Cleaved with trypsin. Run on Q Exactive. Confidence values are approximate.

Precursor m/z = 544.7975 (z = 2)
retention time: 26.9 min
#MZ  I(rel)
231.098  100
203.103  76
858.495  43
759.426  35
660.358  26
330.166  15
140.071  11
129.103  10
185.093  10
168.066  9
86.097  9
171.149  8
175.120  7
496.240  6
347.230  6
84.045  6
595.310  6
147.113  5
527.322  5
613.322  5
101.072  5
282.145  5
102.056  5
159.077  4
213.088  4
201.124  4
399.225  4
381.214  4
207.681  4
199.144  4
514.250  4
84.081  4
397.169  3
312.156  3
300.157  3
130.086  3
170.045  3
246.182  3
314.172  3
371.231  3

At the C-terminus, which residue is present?
Residue: lysine (K).

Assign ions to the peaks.
- y1 +K, 147.113
- y2 +V, 246.182
- y3 +T, 347.230
- y6 +DPT, 660.358
- y7 +V, 759.426
- y8 +V, 858.495
- b2 +TE, 231.098
- b3 +V, 330.166
- y1-H2O, 129.103
- y1-NH3, 130.086
- y5-H2O, 527.322
- b2-H2O, 213.088
- b3-H2O, 312.156
- a2, 203.103
- VV-CO internal, 171.149
- VV internal, 199.144
- TV internal, 201.124
- PTT-H2O internal, 282.145
- PTT internal, 300.157
- VVD internal, 314.172
- PTTV internal, 399.225
- imm E-H2O, 84.045
- imm K-NH3, 84.081
- imm E, 102.056

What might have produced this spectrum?
TEVVDPTTVK
Certainty: very strong, 99%

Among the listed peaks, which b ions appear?
b2 and b3.

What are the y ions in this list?
y1, y2, y3, y6, y7 and y8.

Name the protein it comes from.
Glutathione-binding protein GsiB (DM43_1087, A0AA88YXM1, Burkholderia cepacia), residues 142 to 151.

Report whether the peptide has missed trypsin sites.
None were missed.